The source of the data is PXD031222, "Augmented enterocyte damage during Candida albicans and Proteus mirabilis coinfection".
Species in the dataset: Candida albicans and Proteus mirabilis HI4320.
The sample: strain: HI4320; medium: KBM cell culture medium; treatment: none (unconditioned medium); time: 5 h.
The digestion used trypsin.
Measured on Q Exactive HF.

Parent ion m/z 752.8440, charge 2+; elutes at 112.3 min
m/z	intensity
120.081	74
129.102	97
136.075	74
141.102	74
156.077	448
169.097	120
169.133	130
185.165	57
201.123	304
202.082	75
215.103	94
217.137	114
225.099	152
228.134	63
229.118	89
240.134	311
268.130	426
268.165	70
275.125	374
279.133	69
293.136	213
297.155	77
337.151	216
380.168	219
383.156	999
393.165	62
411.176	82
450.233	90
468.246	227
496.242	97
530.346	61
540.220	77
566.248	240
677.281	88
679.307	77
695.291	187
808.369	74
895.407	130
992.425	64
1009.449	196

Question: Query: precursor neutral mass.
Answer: With 1.00728 as the proton mass, (m/z − 1.00728) × 2 = 1503.673 Da.

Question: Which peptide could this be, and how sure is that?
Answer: [Gln->pyro-Glu]-QGVDINSIEWSHH
Match probability: 99%

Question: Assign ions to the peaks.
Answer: 156.077 -> y(1); 201.123 -> int. SI; 202.082 -> int. NS; 215.103 -> int. VD; 225.099 -> int. SH; 228.134 -> int. IN; 229.118 -> int. DI; 240.134 -> a(3); 268.130 -> b(3); 275.125 -> y(2)-H2O; 293.136 -> y(2); 380.168 -> y(3); 383.156 -> b(4); 393.165 -> int. WSH-H2O; 411.176 -> int. WSH; 468.246 -> a(5); 496.242 -> b(5); 540.220 -> int. EWSH; 566.248 -> y(4); 677.281 -> y(5)-H2O; 679.307 -> b(7)-H2O; 695.291 -> y(5); 808.369 -> y(6); 895.407 -> y(7); 992.425 -> y(8)-NH3; 1009.449 -> y(8)

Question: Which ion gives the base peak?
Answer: Peak m/z 383.156 -> b(4): the first 4 residues (QGVD), charge 1+.

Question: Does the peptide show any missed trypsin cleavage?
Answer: None.

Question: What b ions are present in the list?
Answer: b3, b4 and b5.